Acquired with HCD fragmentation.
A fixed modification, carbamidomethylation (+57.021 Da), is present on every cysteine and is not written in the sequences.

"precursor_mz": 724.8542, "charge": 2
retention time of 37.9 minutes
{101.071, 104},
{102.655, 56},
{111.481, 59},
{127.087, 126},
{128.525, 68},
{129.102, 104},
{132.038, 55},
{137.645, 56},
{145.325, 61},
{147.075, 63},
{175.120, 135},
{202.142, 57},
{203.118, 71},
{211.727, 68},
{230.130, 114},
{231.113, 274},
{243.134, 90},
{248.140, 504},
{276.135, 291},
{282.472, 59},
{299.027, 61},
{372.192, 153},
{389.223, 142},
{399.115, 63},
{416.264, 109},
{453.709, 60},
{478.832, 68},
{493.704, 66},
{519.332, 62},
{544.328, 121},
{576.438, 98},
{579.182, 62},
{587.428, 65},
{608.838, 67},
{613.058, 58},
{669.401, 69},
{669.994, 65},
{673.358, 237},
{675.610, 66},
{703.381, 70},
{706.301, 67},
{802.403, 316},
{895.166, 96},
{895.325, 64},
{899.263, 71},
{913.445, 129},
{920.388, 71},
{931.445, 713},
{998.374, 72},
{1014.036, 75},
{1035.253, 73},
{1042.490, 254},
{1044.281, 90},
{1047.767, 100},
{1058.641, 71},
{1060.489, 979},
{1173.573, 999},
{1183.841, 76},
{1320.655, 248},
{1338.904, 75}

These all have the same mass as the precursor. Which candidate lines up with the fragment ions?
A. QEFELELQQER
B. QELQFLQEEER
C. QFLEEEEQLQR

Answer: C
Matched fragment ions of the b and y series: 4 for A, 2 for B and 11 for C.

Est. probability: 99%
Ions assigned:
175.120	y1
416.264	y3
544.328	y4
673.358	y5
802.403	y6
931.445	y7
1060.489	y8
1173.573	y9
1320.655	y10
276.135	b2
389.223	b3
913.445	y7-H2O
1042.490	y8-H2O
372.192	b3-NH3
101.071	a1
248.140	a2
243.134	int. LE